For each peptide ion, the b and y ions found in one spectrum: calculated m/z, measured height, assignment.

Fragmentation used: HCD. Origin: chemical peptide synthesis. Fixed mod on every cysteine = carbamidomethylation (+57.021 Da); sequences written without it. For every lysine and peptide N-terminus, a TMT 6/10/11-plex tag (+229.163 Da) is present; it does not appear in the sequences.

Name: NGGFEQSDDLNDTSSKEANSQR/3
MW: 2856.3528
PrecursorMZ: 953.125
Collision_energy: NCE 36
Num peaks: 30
175.119 190 y1
303.178 95 y2
344.213 190 b1
390.210 48 y3
401.235 48 b2
458.256 95 b3
504.252 95 y4
574.815 95 y8^2
575.290 190 y5
605.324 190 b4
668.855 999 y10^2
704.332 95 y6
726.368 95 y11^2
734.367 238 b5
783.389 95 y12^2
839.932 523 y13^2
862.426 238 b6
897.445 238 y14^2
998.474 95 y16^2
1062.504 95 y17^2
1064.485 333 b8
1077.521 48 b16^2
1127.025 95 y18^2
1142.042 48 b17^2
1179.512 476 b9
1235.654 48 y9
1257.581 143 y21^2
1292.596 95 b10
1342.128 190 b21^2
1521.666 238 b12

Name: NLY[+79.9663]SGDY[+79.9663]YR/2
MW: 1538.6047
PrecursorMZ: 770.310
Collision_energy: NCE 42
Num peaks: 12
175.119 939 y1
338.182 220 y2
344.213 999 b1
457.297 490 b2
581.212 749 y3
696.239 70 y4
700.327 220 b3
753.260 200 y5
787.359 50 b4
840.292 210 y6
844.380 80 b5
959.407 450 b6

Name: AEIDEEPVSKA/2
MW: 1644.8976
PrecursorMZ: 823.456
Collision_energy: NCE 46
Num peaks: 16
301.207 430 b1
430.250 849 b2
447.313 150 y2
534.345 310 y3
543.334 180 b3
633.413 50 y4
658.361 999 b4
730.466 330 y5
787.404 390 b5
859.509 30 y6
916.446 290 b6
988.551 30 y7
1013.499 80 b7
1103.578 20 y8
1112.567 20 b8
1216.662 10 y9

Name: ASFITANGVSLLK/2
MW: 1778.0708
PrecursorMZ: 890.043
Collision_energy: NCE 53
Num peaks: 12
301.207 739 b1
376.276 230 y1
388.239 999 b2
489.360 60 y2
535.308 490 b3
602.444 10 y3
648.392 160 b4
689.476 20 y4
749.440 80 b5
820.477 30 b6
934.520 20 b7
991.541 20 b8

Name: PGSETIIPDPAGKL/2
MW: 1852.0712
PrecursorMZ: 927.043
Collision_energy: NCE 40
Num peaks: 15
384.244 90 b2
471.276 120 b3
489.360 100 y2
546.381 200 y3
600.319 280 b4
617.418 60 y4
701.367 599 b5
714.471 999 y5
814.451 470 b6
829.498 20 y6
861.496 10 b13^2
926.551 190 y7
927.535 310 b7
1039.635 30 y8
1139.615 130 b9

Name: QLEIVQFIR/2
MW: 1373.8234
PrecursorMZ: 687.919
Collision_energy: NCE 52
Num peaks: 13
175.119 529 y1
288.203 70 y2
358.229 599 b1
435.271 60 y3
471.313 300 b2
563.330 30 y4
600.355 999 b3
662.398 30 y5
713.440 330 b4
775.482 30 y6
812.508 80 b5
904.525 10 y7
940.567 10 b6